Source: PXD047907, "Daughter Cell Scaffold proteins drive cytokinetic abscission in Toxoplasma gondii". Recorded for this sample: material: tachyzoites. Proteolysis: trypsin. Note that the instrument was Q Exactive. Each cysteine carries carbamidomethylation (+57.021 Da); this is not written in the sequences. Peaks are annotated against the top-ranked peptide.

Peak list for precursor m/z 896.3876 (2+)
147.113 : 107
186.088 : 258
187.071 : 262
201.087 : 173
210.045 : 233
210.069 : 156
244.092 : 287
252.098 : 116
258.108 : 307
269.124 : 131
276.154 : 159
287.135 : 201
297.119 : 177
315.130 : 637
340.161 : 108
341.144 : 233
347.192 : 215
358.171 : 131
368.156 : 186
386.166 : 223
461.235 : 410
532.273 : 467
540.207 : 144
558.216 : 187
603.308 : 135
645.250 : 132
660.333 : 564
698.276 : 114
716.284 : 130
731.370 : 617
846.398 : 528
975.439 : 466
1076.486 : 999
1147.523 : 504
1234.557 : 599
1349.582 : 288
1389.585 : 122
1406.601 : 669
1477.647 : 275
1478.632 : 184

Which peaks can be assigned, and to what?
147.11 is y1, 276.15 is y2, 347.19 is y3, 461.24 is y4, 532.27 is y5, 603.31 is y6, 660.33 is y7, 731.37 is y8, 846.40 is y9, 975.44 is y10, 1076.49 is y11, 1147.52 is y12, 1234.56 is y13, 1349.58 is y14, 1406.60 is y15, 1477.65 is y16, 186.09 is b3, 315.13 is b4, 386.17 is b5, 558.22 is b7, 645.25 is b8, 716.28 is b9, 1389.59 is y15-17, 297.12 is b4-18, 368.16 is b5-18, 540.21 is b7-18, 698.28 is b9-18, 287.14 is a4, 358.17 is a5, 187.07 is int. GE, 201.09 is int. EA, 244.09 is int. GGE, 258.11 is int. GEA

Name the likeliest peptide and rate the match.
AGGEAGDSATEDAGAANAEK
Confidence: confident, 99%